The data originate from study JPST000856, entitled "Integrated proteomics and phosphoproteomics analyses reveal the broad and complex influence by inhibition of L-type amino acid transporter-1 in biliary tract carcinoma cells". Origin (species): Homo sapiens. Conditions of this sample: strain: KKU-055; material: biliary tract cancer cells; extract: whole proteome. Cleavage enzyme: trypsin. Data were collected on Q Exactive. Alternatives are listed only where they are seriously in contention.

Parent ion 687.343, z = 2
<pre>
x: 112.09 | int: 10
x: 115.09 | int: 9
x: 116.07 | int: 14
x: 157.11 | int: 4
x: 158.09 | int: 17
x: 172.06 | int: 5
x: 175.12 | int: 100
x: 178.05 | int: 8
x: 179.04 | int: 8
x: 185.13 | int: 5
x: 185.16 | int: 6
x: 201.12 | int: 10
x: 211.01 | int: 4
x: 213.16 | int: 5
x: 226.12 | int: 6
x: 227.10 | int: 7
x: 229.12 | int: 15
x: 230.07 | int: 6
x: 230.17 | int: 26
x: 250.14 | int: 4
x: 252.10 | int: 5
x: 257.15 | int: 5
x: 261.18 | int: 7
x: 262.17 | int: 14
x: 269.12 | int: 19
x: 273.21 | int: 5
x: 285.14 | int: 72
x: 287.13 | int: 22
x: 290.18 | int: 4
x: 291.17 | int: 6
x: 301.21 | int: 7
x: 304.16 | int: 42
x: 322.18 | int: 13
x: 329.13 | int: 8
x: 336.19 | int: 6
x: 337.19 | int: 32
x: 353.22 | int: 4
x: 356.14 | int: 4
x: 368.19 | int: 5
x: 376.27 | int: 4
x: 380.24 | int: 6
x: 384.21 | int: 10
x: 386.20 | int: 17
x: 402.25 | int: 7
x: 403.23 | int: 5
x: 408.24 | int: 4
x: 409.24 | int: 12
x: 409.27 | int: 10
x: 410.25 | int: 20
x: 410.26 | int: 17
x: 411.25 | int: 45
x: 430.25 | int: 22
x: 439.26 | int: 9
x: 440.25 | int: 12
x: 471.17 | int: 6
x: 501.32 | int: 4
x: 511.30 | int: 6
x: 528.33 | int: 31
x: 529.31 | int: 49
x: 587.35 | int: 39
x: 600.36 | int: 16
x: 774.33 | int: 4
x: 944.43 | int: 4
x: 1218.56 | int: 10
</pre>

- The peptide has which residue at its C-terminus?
  Residue: arginine (R).

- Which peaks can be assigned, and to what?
  175.12 -> y1; 304.16 -> y2; 774.33 -> y6; 944.43 -> y8; 301.21 -> b1; 430.25 -> b2; 529.31 -> b3; 600.36 -> b4; 157.11 -> y1-H2O; 158.09 -> y1-NH3; 287.13 -> y2-NH3; 511.30 -> b3-H2O; 273.21 -> a1; 402.25 -> a2; 501.32 -> a3; 356.14 -> int(PEE); 471.17 -> int(PEED); 112.09 -> imm R-NH3; 230.17 -> cleaved tag

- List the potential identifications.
  * [TMT6plex]-AEVAPEEDER	confident, 99%

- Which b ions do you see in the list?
  b1, b2, b3 and b4.

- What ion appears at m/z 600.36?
  m/z 600.36 = b4; the first 4 residues (AEVA), charge 1+.

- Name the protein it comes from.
  Cyclic AMP-dependent transcription factor ATF-3 (ATF3, P18847), residues 79 to 88.

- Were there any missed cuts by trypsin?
  None were missed.